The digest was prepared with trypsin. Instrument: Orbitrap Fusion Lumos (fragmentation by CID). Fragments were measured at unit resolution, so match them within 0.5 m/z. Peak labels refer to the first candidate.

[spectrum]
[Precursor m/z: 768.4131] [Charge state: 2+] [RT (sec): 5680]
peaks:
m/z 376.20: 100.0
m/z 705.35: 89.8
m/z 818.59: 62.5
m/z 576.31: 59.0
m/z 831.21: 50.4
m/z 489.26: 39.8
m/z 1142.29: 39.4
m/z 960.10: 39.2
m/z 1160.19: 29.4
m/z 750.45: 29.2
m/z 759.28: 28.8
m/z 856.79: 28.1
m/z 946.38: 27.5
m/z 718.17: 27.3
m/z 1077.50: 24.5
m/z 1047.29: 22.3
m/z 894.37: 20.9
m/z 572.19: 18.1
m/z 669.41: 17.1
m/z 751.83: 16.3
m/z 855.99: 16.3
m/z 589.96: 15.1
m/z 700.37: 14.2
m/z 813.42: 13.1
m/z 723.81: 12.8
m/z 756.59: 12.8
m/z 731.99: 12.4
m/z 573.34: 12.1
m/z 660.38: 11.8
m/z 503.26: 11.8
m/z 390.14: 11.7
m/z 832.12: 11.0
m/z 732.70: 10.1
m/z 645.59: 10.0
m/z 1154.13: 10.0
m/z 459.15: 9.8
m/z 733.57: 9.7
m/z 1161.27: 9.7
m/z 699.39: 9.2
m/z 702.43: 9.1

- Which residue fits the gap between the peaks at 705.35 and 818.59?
  Delta = 113.24; match: leucine or isoleucine (L/I) (residue mass 113.08).

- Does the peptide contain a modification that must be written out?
  Yes, this peptide carries a TMT 6/10/11-plex tag on K11.

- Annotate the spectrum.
    376.20 y1
  459.15 b4
  489.26 y2
  572.19 b5-H2O
  576.31 y3
  589.96 b5
  660.38 y9++
  705.35 y4
  718.17 b6
  759.28 parent-H2O++
  818.59 y5
  831.21 b7
  832.12 b7 iso1
  946.38 y6
  960.10 b8
  1047.29 b9
  1077.50 y7
  1142.29 b10-H2O

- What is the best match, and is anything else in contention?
  TDLEMQIESLK(tmt)
How sure: confident, 99%

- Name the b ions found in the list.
  b4, b5, b6, b7, b8 and b9.

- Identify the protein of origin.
  Keratin, type I cytoskeletal 19 (Krt19, P19001), residues 201 to 211.

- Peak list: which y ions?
  y1, y2, y3, y4, y5, y6, y7 and y9.

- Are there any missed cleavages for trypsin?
  There are none.